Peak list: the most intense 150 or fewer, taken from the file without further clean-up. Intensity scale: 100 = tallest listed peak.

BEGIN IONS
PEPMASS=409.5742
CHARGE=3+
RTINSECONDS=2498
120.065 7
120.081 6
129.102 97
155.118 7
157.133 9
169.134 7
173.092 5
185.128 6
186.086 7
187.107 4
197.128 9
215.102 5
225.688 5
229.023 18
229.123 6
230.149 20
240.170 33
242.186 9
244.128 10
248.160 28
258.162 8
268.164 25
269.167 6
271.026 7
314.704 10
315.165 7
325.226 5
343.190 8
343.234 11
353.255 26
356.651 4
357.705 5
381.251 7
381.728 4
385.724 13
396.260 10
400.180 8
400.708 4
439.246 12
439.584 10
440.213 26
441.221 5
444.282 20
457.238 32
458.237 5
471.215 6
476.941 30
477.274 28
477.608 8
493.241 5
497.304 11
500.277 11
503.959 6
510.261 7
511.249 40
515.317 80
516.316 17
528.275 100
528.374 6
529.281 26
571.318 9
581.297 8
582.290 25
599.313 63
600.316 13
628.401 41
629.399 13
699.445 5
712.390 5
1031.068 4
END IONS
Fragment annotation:
444.282 → y5
515.317 → y6 +A
628.401 → y7 +L
699.445 → y8 +A
186.086 → b2 +QG
528.275 → b6
599.313 → b7 +A
712.390 → b8 +L
510.261 → b6-H2O
511.249 → b6-NH3
581.297 → b7-H2O
582.290 → b7-NH3
500.277 → a6
571.318 → a7
244.128 → internal-TAA
516.316 → y6 isotope
529.281 → b6 isotope
600.316 → b7 isotope
629.399 → y7 isotope
Proposed peptide: QGTAAVALAGLLAA - 90%
Molecular formula: C54H95N15O17 | Bonds covered: 5 of 13

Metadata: Organism(s): Homo sapiens. Digested with Lys-N. Instrument: Orbitrap Eclipse; fragmentation: HCD.